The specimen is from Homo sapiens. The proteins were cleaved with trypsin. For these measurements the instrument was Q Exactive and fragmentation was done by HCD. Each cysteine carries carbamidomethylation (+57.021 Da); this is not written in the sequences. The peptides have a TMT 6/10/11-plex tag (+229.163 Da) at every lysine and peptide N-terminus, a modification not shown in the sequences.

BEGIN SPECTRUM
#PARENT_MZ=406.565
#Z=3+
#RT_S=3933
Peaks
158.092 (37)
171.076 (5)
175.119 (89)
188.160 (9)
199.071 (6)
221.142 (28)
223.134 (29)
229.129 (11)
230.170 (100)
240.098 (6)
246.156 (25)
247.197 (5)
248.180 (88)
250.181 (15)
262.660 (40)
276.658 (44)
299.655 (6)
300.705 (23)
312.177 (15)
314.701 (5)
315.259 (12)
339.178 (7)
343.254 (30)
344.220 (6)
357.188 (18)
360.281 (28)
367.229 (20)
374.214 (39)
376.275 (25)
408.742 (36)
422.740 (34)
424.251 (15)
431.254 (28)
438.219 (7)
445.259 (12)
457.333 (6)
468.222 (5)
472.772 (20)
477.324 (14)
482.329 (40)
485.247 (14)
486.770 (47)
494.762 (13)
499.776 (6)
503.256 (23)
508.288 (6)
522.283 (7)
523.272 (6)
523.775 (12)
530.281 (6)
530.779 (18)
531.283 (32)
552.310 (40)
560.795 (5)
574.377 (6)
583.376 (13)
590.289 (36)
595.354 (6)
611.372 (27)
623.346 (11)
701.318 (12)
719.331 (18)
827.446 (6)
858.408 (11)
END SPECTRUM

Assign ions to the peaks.
175.119 y1 +R, 246.156 y2 +A, 374.214 y3 +Q, 503.256 y4 +E, 590.289 y5 +S, 719.331 y6 +E, 438.219 y7++ +R, 343.254 b1 +L, 250.181 b2++ +R, 314.701 b3++ +E, 422.740 b5++ +SE, 486.770 b6++ +Q, 522.283 b7++ +A, 158.092 y1-NH3, 229.129 y2-NH3, 357.188 y3-NH3, 485.247 y4-H2O, 701.318 y6-H2O, 858.408 y7-NH3, 482.329 b2-NH3, 611.372 b3-NH3, 827.446 b5-NH3, 315.259 a1, 230.170 cleaved tag

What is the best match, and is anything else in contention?
LRESEQAR
ID confidence: 99%
Lower-ranked matches: n/a

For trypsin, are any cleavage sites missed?
Missed cleavages: 1; C-terminal to R2.

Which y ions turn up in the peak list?
y1, y2, y3, y4, y5, y6 and y7.

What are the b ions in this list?
b1, b2, b3, b5, b6 and b7.

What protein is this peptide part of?
Rho guanine nucleotide exchange factor 2 (ARHGEF2, Q92974), residues 839 to 846.